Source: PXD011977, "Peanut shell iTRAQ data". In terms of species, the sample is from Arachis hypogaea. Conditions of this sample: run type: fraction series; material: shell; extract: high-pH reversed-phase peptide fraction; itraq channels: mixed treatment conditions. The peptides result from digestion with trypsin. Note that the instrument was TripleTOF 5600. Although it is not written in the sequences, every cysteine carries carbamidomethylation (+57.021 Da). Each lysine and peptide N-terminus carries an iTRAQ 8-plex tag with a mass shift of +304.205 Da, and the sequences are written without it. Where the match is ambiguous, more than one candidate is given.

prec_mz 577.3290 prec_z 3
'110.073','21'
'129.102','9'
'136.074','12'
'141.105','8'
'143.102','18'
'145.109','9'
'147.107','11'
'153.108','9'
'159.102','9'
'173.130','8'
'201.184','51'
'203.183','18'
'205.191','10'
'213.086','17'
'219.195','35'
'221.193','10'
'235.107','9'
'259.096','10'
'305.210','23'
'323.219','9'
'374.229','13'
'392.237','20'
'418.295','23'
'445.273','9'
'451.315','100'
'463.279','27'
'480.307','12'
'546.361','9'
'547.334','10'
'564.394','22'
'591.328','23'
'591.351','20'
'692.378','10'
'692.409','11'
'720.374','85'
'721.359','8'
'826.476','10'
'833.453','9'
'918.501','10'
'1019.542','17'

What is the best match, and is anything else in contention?
SAQELADFLK
Assignment confidence: high, 99%

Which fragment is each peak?
305.210 [cleaved tag], 392.237 [b1], 445.273 [b2-H2O], 451.315 [y1], 463.279 [b2], 564.394 [y2], 591.351 [b3], 692.378 [a4], 720.374 [b4], 826.476 [y4], 833.453 [b5], 1019.542 [b7]